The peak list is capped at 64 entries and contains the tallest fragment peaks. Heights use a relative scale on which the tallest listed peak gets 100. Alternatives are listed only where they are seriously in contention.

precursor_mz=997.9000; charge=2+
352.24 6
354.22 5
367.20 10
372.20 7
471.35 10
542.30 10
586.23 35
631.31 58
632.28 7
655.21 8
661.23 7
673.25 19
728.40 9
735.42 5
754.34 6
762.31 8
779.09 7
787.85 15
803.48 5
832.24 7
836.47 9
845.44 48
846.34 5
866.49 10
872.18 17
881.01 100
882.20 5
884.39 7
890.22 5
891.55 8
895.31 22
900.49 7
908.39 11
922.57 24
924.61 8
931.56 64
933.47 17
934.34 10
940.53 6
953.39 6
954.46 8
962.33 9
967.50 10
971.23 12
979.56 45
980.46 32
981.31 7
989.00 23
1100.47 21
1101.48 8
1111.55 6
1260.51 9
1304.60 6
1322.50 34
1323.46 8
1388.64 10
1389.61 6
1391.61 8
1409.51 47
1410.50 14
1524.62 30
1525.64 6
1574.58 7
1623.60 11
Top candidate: FSHVDSPNSEC(cam)KGEDATD (0.90)
Molecular formula: C80H119N23O35S | Calculated monoisotopic mass: 1993.7960 Da | Cleavages seen: 12 of 17 | Specificity: one end was not made by the enzyme | Residues whose order the peaks leave open: S2-H3, P7-N8, S9-E10, G13-E14, A16-T17
Labelled peaks: 354.22 is b3-H2O; 372.20 is b3; 471.35 is b4; 586.23 is b5; 655.21 is b6-H2O; 673.25 is b6; 735.42 is y7; 787.85 is b14++; 803.48 is y15-H2O++; 845.44 is b15++; 866.49 is b8-H2O; 881.01 is y16++ or b16++; 884.39 is b8; 895.31 is y8; 924.61 is y17++; 931.56 is b17++; 953.39 is b9-H2O; 954.46 is b9-NH3; 989.00 is parent-H2O++; 1100.47 is b10; 1101.48 is b10 isotope; 1260.51 is b11; 1304.60 is y12-H2O; 1322.50 is y12; 1323.46 is y12 isotope; 1388.64 is b12; 1389.61 is b12 isotope; 1409.51 is y13; 1410.50 is y13 isotope; 1524.62 is y14; 1525.64 is y14 isotope; 1574.58 is b14; 1623.60 is y15

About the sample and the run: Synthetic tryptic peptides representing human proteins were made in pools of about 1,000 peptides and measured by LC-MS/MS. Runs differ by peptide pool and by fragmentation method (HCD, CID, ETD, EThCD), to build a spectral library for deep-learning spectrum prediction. Sample details: run type: standard; material: synthetic tryptic peptide pool. MS instrument: Orbitrap Fusion ETD | fragmentation: CID. Fragments were measured at unit resolution, so match them within 0.5 m/z. The sample consists of synthetic peptides.